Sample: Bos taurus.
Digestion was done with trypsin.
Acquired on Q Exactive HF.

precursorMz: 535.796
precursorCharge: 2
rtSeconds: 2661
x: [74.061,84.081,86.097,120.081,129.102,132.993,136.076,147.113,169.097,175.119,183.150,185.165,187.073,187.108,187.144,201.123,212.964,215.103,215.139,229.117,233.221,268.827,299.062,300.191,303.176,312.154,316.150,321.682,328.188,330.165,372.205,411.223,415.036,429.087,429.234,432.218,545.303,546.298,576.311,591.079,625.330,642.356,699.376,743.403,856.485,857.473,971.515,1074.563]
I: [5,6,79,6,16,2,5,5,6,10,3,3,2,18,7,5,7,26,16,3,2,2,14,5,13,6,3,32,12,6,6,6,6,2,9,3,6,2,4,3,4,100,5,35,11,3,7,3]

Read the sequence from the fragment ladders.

The precursor at m/z 535.796, charge 2+, has a neutral mass of 1069.577 Da.

y-ion ladder, read starting at the C-terminus, from H2O plus a proton (19.018):
y1 175.119: +156.101 = R
y2 303.176: +128.057 = Q
y3 432.218: +129.042 = E
y4 545.303: +113.085 = L/I
y5 642.356: +97.053 = P
y6 743.403: +101.047 = T
y7 856.485: +113.082 = L/I
y8 971.515: +115.030 = D
Delta mass, final y ion to intact peptide (MH+): 99.07 = V

Take a proton (1.007) as the start and read the b series from the N-terminus:
b2 215.103: +214.096 = a mass that would fit D + V
b3 328.188: +113.085 = L/I
b4 429.234: +101.046 = T

Sequence matched: VDITPLEQR (theoretical mass 1069.577 Da). The ladders do not distinguish L from I.

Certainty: high
Fragment assignments:
  74.061 imm. T
  86.097 imm. L/I
  175.119 y1
  187.108 a2
  187.144 IT-CO internal
  201.123 DI-CO internal
  215.103 b2
  215.139 IT internal
  229.117 DI internal
  300.191 a3
  303.176 y2
  312.154 DIT-H2O internal
  321.682 y5++
  328.188 b3
  330.165 DIT internal
  372.205 y6++
  411.223 b4-H2O
  429.234 b4
  432.218 y3
  545.303 y4
  625.330 y5-NH3
  642.356 y5
  743.403 y6
  856.485 y7
  971.515 y8